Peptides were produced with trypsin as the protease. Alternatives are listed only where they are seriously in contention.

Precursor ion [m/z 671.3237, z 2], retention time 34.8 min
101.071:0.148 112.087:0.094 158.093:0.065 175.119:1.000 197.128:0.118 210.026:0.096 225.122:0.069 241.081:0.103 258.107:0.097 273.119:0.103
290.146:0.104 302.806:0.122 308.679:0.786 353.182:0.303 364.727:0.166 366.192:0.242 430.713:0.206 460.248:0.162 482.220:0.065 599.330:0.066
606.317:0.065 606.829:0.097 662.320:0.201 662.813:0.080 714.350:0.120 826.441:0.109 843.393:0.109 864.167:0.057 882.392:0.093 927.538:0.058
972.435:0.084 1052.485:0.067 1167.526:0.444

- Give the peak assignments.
  175.119: y1 +R, 290.146: y2 +D, 460.248: y4 +GI, 308.679: y5++ +R, 366.192: y6++ +D, 430.713: y7++ +E, 225.122: b2 +[-17.0265]-QL, 353.182: b3 +Q, 482.220: b4 +E, 882.392: b7 +EDR, 1052.485: b9 +GI, 1167.526: b10 +D, 158.093: y1-NH3, 273.119: y2-NH3, 599.330: y5-NH3, 714.350: y6-NH3, 843.393: y7-NH3, 972.435: y8-NH3, 197.128: a2, 662.320: parent-H2O++, 662.813: parent-NH3++, 258.107: int QE, 101.071: imm(Q), 112.087: imm(R-NH3)

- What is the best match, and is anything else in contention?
  [-17.0265]-QLQEEDRGIDR
Estimated confidence: very high, 99%
Other candidates: none in contention

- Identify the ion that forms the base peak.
  m/z 175.119 is identified as y1, representing the last residue (R), charge 1+.